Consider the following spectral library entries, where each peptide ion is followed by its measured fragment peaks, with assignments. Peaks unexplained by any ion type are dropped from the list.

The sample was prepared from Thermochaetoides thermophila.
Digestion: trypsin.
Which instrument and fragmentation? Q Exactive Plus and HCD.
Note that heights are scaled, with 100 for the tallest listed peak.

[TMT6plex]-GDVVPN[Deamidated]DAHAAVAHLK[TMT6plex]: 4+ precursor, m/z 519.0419
<pre>
501.286[100] b3
600.355[51] b4
402.218[50] b2
489.359[36] y2
737.404[34] y12++
376.275[30] y1
110.071[26] H immonium
688.878[23] y11++
491.938[21] y12+++
697.456[19] y4
626.418[18] y3
473.292[14] a3
631.364[12] y10++
867.561[11] y6
572.360[11] a4
313.712[10] y3++
573.850[10] y9++
538.332[9] y8++
469.802[9] y7++
796.524[9] y5
938.598[8] y7
639.319[7] b11++
328.113[6] PN[Deamidated]D internal
603.801[6] b10++
209.103[6] AH internal
230.170[6] cleaved tag
536.209[5] PN[Deamidated]DAH internal
359.224[5] y8+++
607.246[5] PN[Deamidated]DAHA internal
568.282[5] b9++
927.462[5] b7
728.398[4] y12-H2O++
421.244[4] y10+++
724.372[4] b13++
349.231[4] y4++
382.902[3] y9+++
998.499[3] b8
459.587[3] y11+++
213.087[3] PN[Deamidated] internal
434.283[3] y6++
280.140[3] AHA internal
439.156[3] N[Deamidated]DAH internal
812.434[3] b6
399.150[3] PN[Deamidated]DA internal
181.108[2] AH-CO internal
</pre>
Est. probability: 0.99

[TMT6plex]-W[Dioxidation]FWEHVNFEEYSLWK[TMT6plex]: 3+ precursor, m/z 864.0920
<pre>
910.428[100] b4
524.247[75] b5++
562.354[66] y2
110.071[56] H immonium
762.470[47] y4
376.275[46] y1
630.802[44] b7++
925.533[30] y5
675.437[28] y3
230.170[25] cleaved tag
448.238[25] b1
768.857[23] b9++
1054.575[23] y6
833.378[22] b10++
1047.479[22] b5
781.383[20] b3
573.781[19] b6++
595.307[17] b2
704.336[17] b8++
1183.617[14] y7
1444.724[9] y9
882.433[8] a4
1146.555[8] b6
949.419[7] b12-H2O++
824.870[7] b10-NH3++
120.080[7] F immonium
1330.688[7] y8
159.091[7] W immonium
760.346[6] b9-NH3++
915.412[5] b11++ isotope
136.075[5] Y immonium
621.796[4] b7-H2O++
267.108[4] EH internal
914.909[4] b11++
262.118[4] NF internal
753.393[4] a3
515.242[4] b5-H2O++
1036.564[4] y6-H2O
214.118[4] VN internal
</pre>
Est. probability: 0.90

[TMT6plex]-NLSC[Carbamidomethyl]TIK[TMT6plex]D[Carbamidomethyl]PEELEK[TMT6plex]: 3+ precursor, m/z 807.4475
<pre>
724.401[100] b8++
973.538[78] y6
230.170[61] cleaved tag
376.274[22] y1
801.444[18] precursor-H2O+++
983.022[9] y12++ isotope
618.402[9] y3
1030.560[8] y13-NH3++
505.317[8] y2
805.408[7] b5
747.440[7] y4
344.212[7] b1
901.976[6] b11++
918.490[6] b6
982.524[6] y12++
457.296[5] b2
1447.798[5] b8
751.922[5] y8++
</pre>
Est. probability: 0.90